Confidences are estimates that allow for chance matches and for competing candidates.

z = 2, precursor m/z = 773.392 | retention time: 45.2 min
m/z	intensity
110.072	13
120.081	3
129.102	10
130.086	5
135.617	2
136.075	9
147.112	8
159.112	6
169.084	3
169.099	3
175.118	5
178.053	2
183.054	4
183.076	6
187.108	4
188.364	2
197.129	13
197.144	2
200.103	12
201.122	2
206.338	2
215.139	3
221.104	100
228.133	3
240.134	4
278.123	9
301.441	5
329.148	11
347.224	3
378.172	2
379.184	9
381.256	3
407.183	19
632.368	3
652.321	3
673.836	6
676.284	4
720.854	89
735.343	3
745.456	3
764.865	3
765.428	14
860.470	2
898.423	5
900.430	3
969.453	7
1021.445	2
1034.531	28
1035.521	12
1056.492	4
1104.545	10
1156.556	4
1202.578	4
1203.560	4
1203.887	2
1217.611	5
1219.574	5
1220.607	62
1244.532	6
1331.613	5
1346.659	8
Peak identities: b2 (200.103) | b3 (329.148) | y9 (1104.545) | y1-H2O (129.102) | y1 (147.112) | y11 (1346.659) | y11²⁺ (673.836) | b2-NH3 (183.076) | y10 (1217.611) | y1-NH3 (130.086) | y6 (745.456) | y5 (632.368) | precursor-NH3²⁺ (764.865) | y3 (347.224) | y7 (860.470)
Ranking:
1. AQEIEDDLRESLK, 90%
Formula: C64H108N18O26
Bonds covered: 8 of 12
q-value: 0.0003
Source protein: Mucin 13b, cell surface-associated (muc13b, E7F116)
Organism: Danio rerio
Stretches of unproven order: A1-Q2, E5-D6, R9-E10, S11-L12

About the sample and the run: Sample species: Danio rerio. Digested with trypsin. For these measurements the instrument was Q Exactive HF and fragmentation was done by HCD.